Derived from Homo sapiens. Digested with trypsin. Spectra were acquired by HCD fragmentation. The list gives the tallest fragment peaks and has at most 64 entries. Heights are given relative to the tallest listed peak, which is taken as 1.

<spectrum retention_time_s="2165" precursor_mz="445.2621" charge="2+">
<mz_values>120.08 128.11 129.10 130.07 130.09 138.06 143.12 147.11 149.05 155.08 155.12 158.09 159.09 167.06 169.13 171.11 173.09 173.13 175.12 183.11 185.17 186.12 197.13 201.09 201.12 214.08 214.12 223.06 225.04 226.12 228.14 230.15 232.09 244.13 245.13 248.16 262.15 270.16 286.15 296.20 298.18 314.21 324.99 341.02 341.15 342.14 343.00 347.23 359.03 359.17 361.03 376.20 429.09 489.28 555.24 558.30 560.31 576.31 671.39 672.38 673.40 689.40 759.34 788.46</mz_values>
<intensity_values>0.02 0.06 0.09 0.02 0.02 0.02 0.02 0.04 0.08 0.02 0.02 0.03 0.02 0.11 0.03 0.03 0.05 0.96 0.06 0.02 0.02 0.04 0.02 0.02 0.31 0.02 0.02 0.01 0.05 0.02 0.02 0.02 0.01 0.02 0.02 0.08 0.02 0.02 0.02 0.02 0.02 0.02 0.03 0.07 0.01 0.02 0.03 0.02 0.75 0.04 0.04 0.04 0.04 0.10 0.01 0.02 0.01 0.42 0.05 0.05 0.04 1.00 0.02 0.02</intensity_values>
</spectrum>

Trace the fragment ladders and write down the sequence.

Since the precursor at m/z 445.2621 has charge 2+, its neutral mass is 888.510 Da.

y ladder as read from the C-terminus, with water plus a proton (19.018) as the base:
y1 175.12: +156.10 = R
y2 262.15: +87.03 = S
y3 376.20: +114.05 = N
y4 489.28: +113.08 = L/I
y5 576.31: +87.03 = S
y6 689.40: +113.09 = L/I
y7 788.46: +99.06 = V
Between the last y ion and the whole peptide (MH+): 101.06 = T

For the b series, read from the N-terminus and start from a proton (1.007):
b2 201.12: +200.11 = perhaps L/I + S, or T + V (order unknown)
b3 314.21: +113.09 = L/I

We match the spectrum to TVLSLNSR, calculated mass 888.503 Da. Telling L from I takes more than these masses.

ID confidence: confident
Peak identities: 175.12 y1; 262.15 y2; 376.20 y3; 489.28 y4; 576.31 y5; 689.40 y6; 788.46 y7; 201.12 b2; 314.21 b3; 158.09 y1-NH3; 245.13 y2-NH3; 359.17 y3-NH3; 558.30 y5-H2O; 671.39 y6-H2O; 672.38 y6-NH3; 183.11 b2-H2O; 296.20 b3-H2O; 173.13 a2; 228.14 internal-LN